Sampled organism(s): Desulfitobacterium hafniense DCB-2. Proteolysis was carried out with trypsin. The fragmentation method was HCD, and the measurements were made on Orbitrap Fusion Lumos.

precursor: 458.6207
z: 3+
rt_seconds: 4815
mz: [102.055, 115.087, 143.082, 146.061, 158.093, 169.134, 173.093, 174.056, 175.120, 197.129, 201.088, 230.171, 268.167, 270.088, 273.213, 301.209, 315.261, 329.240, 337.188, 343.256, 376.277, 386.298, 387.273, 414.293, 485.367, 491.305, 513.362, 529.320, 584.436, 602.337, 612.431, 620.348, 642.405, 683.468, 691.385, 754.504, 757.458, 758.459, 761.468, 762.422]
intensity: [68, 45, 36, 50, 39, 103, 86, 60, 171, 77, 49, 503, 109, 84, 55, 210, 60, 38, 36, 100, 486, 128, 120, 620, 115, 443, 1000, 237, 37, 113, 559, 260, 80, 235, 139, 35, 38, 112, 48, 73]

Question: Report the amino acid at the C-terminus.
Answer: Lysine (K)

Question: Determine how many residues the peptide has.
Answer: It contains 9 residues.

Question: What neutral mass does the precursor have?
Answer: From (m/z − 1.00728) × 3 we get 1372.840 Da.

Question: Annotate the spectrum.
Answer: y1 +K[+229.1629] = 376.277, y2 +D = 491.305, y3 +E = 620.348, y4 +A = 691.385, y5 +A = 762.422, b1 +[+229.1629]-A = 301.209, b2 +L = 414.293, b3 +V = 513.362, b4 +V = 612.431, b5 +A = 683.468, b6 +A = 754.504, y3-H2O = 602.337, y4-H2O^2+ = 337.188, a1 = 273.213, a2 = 386.298, a3 = 485.367, a4 = 584.436, int AA-CO = 115.087, int AA = 143.082, int AE-CO = 173.093, int AE = 201.088, Imm-E = 102.055, tag ion = 230.171

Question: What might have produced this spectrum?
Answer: [+229.1629]-ALVVAAEDK[+229.1629] (firm)

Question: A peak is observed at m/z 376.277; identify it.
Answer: m/z 376.277 is y1: the last residue (K), charge 1+.

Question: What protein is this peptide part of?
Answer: Amidophosphoribosyltransferase (purF, B8FP02), residues 173 to 181.

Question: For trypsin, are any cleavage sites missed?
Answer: None were missed.